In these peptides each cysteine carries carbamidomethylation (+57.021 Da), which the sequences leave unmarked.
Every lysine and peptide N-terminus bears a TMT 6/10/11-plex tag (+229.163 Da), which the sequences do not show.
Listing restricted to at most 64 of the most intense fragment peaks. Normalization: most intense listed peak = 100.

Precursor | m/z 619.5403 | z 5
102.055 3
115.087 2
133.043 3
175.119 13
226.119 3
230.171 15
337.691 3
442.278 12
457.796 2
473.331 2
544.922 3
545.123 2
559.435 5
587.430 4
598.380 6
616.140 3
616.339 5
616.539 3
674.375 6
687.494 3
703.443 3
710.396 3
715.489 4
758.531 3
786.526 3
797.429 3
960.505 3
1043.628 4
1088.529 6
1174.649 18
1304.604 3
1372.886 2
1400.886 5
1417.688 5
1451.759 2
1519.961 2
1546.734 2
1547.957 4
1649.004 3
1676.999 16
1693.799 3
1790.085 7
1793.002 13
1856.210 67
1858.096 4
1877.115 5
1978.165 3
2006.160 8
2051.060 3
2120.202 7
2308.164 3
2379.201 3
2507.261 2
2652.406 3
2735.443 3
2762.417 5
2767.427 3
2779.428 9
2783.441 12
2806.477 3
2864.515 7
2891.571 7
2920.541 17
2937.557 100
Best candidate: KQAQEKFELSENCSERPGLR
Confidence in the match: near certain
Other possibilities: nothing close
PTMs: only the fixed ones
Formula: C124[13C]12H224N35[15N]3O41S
Theoretical neutral mass: 3092.6646 Da
Precursor error: +0.2 ppm
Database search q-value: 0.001
Protein match: Dynactin subunit 1 (DCTN1, Q14203)
Protein's organism: Homo sapiens
Measured neutral mass: 3092.665 Da
Peak identities:
102.055 3 imm. E
115.087 2 ?
133.043 3 imm. C(cam)
175.119 13 y1
226.119 3 ?
230.171 15 whole tag
337.691 3 ?
442.278 12 y4
457.796 2 b4(2+)
473.331 2 ?
544.922 3 ?
545.123 2 ?
559.435 5 a1
587.430 4 b1
598.380 6 y5
616.140 3 parent-NH3(5+)
616.339 5 parent-NH3(5+) isotope
616.539 3 parent-NH3(5+) 2nd isotope
674.375 6 ?
687.494 3 a2
703.443 3 ?
710.396 3 y6-NH3
715.489 4 b2
758.531 3 a3
786.526 3 b3
797.429 3 y7-NH3
960.505 3 ?
1043.628 4 b5
1088.529 6 y9
1174.649 18 ?
1304.604 3 y11
1372.886 2 a6
1400.886 5 b6
1417.688 5 y12
1451.759 2 ?
1519.961 2 a7
1546.734 2 y13
1547.957 4 b7
1649.004 3 a8
1676.999 16 b8
1693.799 3 y14
1790.085 7 b9
1793.002 13 ?
1856.210 67 ?
1858.096 4 ?
1877.115 5 b10
1978.165 3 a11
2006.160 8 b11
2051.060 3 y15
2120.202 7 b12
2308.164 3 y17
2379.201 3 y18
2507.261 2 y19
2652.406 3 b16
2735.443 3 ?
2762.417 5 ?
2767.427 3 ?
2779.428 9 ?
2783.441 12 ?
2806.477 3 b18
2864.515 7 ?
2891.571 7 ?
2920.541 17 ?
2937.557 100 ?

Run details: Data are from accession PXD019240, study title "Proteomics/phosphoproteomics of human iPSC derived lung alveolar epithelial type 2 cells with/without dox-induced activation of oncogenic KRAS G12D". The sample originates from Homo sapiens. Conditions of this sample: strain: iPSC line with NKX2-1 GFP and SFTPC tdTomato reporters; material: iPSC-derived alveolar epithelial type 2 cells; genotype: doxycycline-inducible KRAS G12D in AAVS1; extract: whole proteome; tmt mix: doxycycline vs vehicle. Protein cleavage by trypsin. MS used: Q Exactive HF-X. The software merged each recognised isotope cluster into one peak at charge 1.